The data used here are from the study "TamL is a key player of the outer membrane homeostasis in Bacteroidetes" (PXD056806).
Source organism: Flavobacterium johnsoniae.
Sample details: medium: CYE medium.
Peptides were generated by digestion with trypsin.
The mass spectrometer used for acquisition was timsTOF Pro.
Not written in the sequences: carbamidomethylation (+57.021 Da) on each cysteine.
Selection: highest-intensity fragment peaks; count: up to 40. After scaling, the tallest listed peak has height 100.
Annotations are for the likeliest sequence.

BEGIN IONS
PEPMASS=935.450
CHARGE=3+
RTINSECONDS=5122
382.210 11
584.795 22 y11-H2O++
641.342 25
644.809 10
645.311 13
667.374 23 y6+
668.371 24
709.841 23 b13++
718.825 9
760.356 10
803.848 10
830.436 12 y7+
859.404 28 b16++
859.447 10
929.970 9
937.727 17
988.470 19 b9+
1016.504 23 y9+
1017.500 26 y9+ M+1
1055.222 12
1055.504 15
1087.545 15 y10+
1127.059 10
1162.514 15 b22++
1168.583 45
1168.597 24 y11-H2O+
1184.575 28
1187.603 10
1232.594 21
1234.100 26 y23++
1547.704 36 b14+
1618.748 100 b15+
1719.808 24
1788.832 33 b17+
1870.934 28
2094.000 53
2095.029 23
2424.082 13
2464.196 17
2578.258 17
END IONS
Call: SIHPHPTMSEAVMEAVADAYGEVIHL
Confidence in the match: very likely
Close rivals: none in contention
Formula: C123H190N32O39S2
Theoretical neutral mass: 2803.3309 Da
Intensity explained: 48%
Cleavages seen: 10 of 25
Order not shown by the fragments: S1-H3, P4-S9, E10-M13, D18-A19, G21-E22, V23-L26